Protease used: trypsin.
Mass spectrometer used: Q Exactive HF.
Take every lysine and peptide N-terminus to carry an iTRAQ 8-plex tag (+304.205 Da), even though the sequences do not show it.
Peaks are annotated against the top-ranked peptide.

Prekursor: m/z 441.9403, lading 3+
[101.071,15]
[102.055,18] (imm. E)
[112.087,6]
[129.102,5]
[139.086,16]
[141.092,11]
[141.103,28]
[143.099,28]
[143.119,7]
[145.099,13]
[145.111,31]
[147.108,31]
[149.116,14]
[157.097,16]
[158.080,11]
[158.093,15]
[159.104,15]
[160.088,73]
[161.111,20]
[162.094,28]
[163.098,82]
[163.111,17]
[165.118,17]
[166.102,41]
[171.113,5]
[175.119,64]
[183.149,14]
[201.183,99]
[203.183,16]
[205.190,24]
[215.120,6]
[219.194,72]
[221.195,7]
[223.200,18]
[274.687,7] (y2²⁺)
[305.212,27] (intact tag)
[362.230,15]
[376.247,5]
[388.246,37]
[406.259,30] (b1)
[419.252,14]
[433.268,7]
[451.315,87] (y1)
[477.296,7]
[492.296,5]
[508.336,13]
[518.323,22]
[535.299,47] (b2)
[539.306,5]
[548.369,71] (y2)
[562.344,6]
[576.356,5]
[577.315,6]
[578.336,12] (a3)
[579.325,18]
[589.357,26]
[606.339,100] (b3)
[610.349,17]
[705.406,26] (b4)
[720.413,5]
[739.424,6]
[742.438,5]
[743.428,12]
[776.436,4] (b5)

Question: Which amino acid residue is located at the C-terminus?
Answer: K, that is, lysine.

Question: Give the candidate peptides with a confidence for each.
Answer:
  TEAVAPK (99%)

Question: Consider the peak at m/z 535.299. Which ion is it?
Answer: At m/z 535.299: b2, corresponding to the first 2 residues (TE), charge 1+.

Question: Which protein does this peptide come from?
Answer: Apoptosis inhibitor 5 (A0A3Q1G8Q6), residues 450 to 456.